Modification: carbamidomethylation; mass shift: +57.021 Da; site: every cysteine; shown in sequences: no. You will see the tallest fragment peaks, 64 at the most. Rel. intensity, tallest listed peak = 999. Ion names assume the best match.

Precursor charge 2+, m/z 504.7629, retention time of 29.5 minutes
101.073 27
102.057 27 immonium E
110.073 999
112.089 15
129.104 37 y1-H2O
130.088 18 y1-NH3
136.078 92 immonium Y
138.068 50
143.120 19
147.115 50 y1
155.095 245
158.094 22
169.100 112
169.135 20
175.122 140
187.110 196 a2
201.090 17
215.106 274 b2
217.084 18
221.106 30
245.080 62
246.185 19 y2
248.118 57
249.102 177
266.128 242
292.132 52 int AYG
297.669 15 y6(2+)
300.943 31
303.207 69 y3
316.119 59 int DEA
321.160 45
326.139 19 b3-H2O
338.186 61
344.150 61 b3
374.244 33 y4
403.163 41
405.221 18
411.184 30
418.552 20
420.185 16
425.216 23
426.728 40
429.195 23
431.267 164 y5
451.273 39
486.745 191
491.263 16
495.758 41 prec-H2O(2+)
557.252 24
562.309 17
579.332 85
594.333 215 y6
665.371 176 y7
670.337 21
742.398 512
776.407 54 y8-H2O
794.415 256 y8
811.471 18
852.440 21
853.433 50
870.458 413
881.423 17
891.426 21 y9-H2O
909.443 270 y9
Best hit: VDEAYGAGVK
Est. probability: 99%
Lower-ranked matches: none
Modified residues: none; Chemical formula: C44H69N11O16; Error: +18.7 ppm; Bond coverage: 9 of 9; Taxon: Brochothrix thermosphacta; Order not shown by the fragments: none

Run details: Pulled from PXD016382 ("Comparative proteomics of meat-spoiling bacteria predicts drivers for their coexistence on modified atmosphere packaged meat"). Conditions of this sample: material: bacterial cells; medium: meat simulation medium; time: exponential growth phase. Digestion protease: trypsin. Spectra were acquired by HCD fragmentation; the instrument was Q Exactive HF-X.